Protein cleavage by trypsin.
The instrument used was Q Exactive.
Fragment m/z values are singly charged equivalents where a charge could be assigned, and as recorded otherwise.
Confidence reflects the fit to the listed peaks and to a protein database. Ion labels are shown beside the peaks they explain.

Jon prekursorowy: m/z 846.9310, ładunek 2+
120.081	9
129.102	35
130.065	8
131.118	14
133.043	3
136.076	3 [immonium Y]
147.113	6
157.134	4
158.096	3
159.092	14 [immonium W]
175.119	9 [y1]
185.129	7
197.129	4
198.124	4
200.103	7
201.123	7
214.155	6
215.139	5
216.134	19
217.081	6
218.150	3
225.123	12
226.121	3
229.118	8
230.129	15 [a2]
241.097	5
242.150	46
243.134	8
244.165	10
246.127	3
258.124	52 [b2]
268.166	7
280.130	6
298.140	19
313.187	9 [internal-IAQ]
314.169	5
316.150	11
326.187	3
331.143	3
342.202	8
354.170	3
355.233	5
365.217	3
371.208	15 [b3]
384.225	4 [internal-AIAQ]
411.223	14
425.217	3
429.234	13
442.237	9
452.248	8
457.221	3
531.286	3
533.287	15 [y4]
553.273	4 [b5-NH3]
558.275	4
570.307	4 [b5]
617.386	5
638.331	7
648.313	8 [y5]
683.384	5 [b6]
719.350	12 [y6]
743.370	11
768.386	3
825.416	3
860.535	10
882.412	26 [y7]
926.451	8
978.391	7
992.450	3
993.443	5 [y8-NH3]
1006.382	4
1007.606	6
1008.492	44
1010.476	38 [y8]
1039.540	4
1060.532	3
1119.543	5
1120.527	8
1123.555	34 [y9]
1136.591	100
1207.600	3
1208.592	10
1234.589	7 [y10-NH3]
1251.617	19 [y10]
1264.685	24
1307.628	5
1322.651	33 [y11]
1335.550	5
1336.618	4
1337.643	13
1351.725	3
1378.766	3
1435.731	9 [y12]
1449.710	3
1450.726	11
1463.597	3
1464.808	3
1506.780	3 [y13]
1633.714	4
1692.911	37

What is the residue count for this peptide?
It has 14 residues.

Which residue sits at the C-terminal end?
Arginine, symbol R.

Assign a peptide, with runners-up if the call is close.
1. WAIAQLQYADMLNR [confident]

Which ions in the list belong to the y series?
y1, y4, y5, y6, y7, y8, y9, y10, y11, y12 and y13.

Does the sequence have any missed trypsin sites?
It has none.